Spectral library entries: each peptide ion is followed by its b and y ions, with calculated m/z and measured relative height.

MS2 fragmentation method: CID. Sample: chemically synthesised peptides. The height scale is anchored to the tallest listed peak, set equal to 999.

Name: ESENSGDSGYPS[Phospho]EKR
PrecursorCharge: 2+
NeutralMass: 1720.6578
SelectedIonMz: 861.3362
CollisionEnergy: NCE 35
msms:
- [303.214, 160, "y2"]
- [346.124, 10, "b3"]
- [432.257, 80, "y3"]
- [502.216, 20, "y8 2+"]
- [547.199, 10, "b5"]
- [588.240, 40, "y10 2+"]
- [599.255, 230, "y4"]
- [604.221, 20, "b6"]
- [631.756, 50, "y11 2+"]
- [688.778, 130, "y12 2+"]
- [696.308, 999, "y5"]
- [719.248, 290, "b7"]
- [753.299, 160, "y13 2+"]
- [796.815, 170, "y14 2+"]
- [806.280, 50, "b8"]
- [916.392, 130, "y7"]
- [1003.424, 470, "y8"]
- [1026.365, 410, "b10"]
- [1118.451, 50, "y9"]
- [1175.473, 60, "y10"]
- [1262.505, 40, "y11"]
- [1376.548, 30, "y12"]
- [1419.458, 20, "b13"]
- [1547.553, 30, "b14"]

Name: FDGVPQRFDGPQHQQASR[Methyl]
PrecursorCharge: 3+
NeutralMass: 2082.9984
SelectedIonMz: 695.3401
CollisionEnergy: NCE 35
msms:
- [263.103, 60, "b2"]
- [276.167, 20, "y2"]
- [320.124, 110, "b3"]
- [347.204, 20, "y3"]
- [370.694, 70, "y6 2+"]
- [419.193, 50, "b4"]
- [434.723, 10, "y7 2+"]
- [475.262, 90, "y4"]
- [483.249, 40, "y8 2+"]
- [511.760, 899, "y9 2+"]
- [516.245, 10, "b5"]
- [560.265, 10, "b10 2+"]
- [569.273, 20, "y10 2+"]
- [603.321, 140, "y5"]
- [642.808, 20, "y11 2+"]
- [644.304, 120, "b6"]
- [720.858, 20, "y12 2+"]
- [740.380, 130, "y6"]
- [741.350, 100, "b13 2+"]
- [784.887, 50, "y13 2+"]
- [800.405, 110, "b7"]
- [805.379, 80, "b14 2+"]
- [833.414, 999, "y14 2+"]
- [868.438, 30, "y7"]
- [869.408, 30, "b15 2+"]
- [882.948, 20, "y15 2+"]
- [904.927, 20, "b16 2+"]
- [911.459, 190, "y16 2+"]
- [947.473, 10, "b8"]
- [948.443, 20, "b17 2+"]
- [968.972, 60, "y17 2+"]
- [1022.513, 100, "y9"]
- [1062.500, 380, "b9"]
- [1119.522, 10, "b10"]
- [1344.633, 20, "b12"]

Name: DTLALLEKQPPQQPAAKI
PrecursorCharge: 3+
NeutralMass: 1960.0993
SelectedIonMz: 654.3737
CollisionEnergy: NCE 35
msms:
- [217.082, 20, "b2"]
- [260.197, 200, "y2"]
- [330.166, 70, "b3"]
- [331.234, 30, "y3"]
- [401.203, 130, "b4"]
- [402.271, 30, "y4"]
- [426.751, 20, "y8 2+"]
- [442.758, 30, "b8 2+"]
- [475.277, 999, "y9 2+"]
- [499.324, 200, "y5"]
- [506.787, 130, "b9 2+"]
- [514.287, 190, "b5"]
- [539.306, 130, "y10 2+"]
- [555.314, 110, "b10 2+"]
- [603.840, 250, "b11 2+"]
- [627.382, 270, "y6"]
- [667.875, 220, "y12 2+"]
- [724.417, 709, "y13 2+"]
- [731.899, 320, "b13 2+"]
- [755.441, 20, "y7"]
- [756.414, 140, "b7"]
- [780.959, 519, "y14 2+"]
- [816.478, 470, "y15 2+"]
- [851.462, 929, "b16 2+"]
- [852.494, 380, "y8"]
- [873.020, 170, "y16 2+"]
- [884.509, 110, "b8"]
- [915.510, 250, "b17 2+"]
- [949.547, 210, "y9"]
- [1012.567, 649, "b9"]
- [1462.790, 10, "b13"]

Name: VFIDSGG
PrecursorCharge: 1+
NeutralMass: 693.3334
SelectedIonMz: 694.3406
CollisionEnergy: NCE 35
msms:
- [220.093, 40, "y3"]
- [247.144, 300, "b2"]
- [335.120, 140, "y4"]
- [360.228, 350, "b3"]
- [448.204, 569, "y5"]
- [475.255, 699, "b4"]
- [562.287, 999, "b5"]
- [595.272, 20, "y6"]
- [619.309, 20, "b6"]

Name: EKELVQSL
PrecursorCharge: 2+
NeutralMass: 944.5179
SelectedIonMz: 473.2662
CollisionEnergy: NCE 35
msms:
- [219.134, 721, "y2"]
- [258.145, 55, "b2"]
- [347.193, 999, "y3"]
- [387.187, 111, "b3"]
- [407.719, 472, "b7 2+"]
- [408.745, 555, "y7 2+"]
- [446.261, 721, "y4"]
- [500.271, 166, "b4"]
- [559.345, 83, "y5"]
- [599.340, 278, "b5"]
- [688.388, 139, "y6"]
- [727.398, 278, "b6"]
- [814.430, 278, "b7"]
- [816.483, 83, "y7"]

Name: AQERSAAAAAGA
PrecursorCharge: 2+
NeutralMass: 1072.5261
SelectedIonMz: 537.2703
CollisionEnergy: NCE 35
msms:
- [200.103, 10, "b2"]
- [218.114, 70, "y3"]
- [289.151, 90, "y4"]
- [360.188, 50, "y5"]
- [373.201, 10, "y9 2+"]
- [393.199, 40, "b8 2+"]
- [428.717, 509, "b9 2+"]
- [431.225, 20, "y6"]
- [464.236, 999, "b10 2+"]
- [485.247, 50, "b4"]
- [492.746, 709, "b11 2+"]
- [501.752, 60, "y11 2+"]
- [643.316, 30, "b6"]
- [714.353, 100, "b7"]
- [785.390, 190, "b8"]
- [856.427, 300, "b9"]
- [874.438, 30, "y10"]
- [927.464, 60, "b10"]

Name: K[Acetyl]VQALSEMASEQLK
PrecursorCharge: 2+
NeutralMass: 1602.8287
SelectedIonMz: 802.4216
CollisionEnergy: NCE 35
msms:
- [260.197, 10, "y2"]
- [270.181, 100, "b2"]
- [388.255, 50, "y3"]
- [398.240, 110, "b3"]
- [399.721, 10, "b7 2+"]
- [468.229, 10, "y8 2+"]
- [469.277, 170, "b4"]
- [511.745, 20, "y9 2+"]
- [517.298, 110, "y4"]
- [568.287, 10, "y10 2+"]
- [582.361, 330, "b5"]
- [604.330, 310, "y5"]
- [608.798, 10, "b11 2+"]
- [667.835, 110, "y12 2+"]
- [669.393, 120, "b6"]
- [672.827, 20, "b12 2+"]
- [675.367, 190, "y6"]
- [717.369, 10, "y13 2+"]
- [729.369, 40, "b13 2+"]
- [929.476, 130, "b8"]
- [935.450, 240, "y8"]
- [1000.513, 190, "b9"]
- [1022.482, 999, "y9"]
- [1087.545, 70, "b10"]
- [1135.566, 350, "y10"]
- [1206.604, 320, "y11"]
- [1216.588, 30, "b11"]
- [1334.662, 410, "y12"]
- [1344.646, 60, "b12"]
- [1457.730, 110, "b13"]

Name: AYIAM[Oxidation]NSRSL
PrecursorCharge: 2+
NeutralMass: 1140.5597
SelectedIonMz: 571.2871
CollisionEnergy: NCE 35
msms:
- [219.134, 120, "y2"]
- [235.108, 310, "b2"]
- [348.192, 240, "b3"]
- [362.176, 20, "y6 2+"]
- [375.235, 130, "y3"]
- [397.695, 80, "y7 2+"]
- [419.229, 100, "b4"]
- [454.237, 819, "y8 2+"]
- [462.267, 290, "y4"]
- [505.740, 440, "b9 2+"]
- [535.769, 100, "y9 2+"]
- [576.310, 90, "y5"]
- [680.307, 50, "b6"]
- [723.345, 370, "y6"]
- [767.339, 50, "b7"]
- [794.383, 999, "y7"]
- [907.467, 310, "y8"]
- [923.440, 360, "b8"]
- [1010.472, 50, "b9"]

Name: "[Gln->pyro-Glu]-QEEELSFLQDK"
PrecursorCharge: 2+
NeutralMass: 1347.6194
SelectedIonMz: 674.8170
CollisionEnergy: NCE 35
msms:
- [241.082, 70, "b2"]
- [262.140, 90, "y2"]
- [370.124, 80, "b3"]
- [390.198, 190, "y3"]
- [499.167, 450, "b4"]
- [503.282, 370, "y4"]
- [554.780, 60, "y9 2+"]
- [612.251, 490, "b5"]
- [650.351, 490, "y5"]
- [699.283, 250, "b6"]
- [737.383, 999, "y6"]
- [846.352, 60, "b7"]
- [850.467, 290, "y7"]
- [959.436, 250, "b8"]
- [979.509, 50, "y8"]
- [1087.494, 30, "b9"]
- [1202.521, 20, "b10"]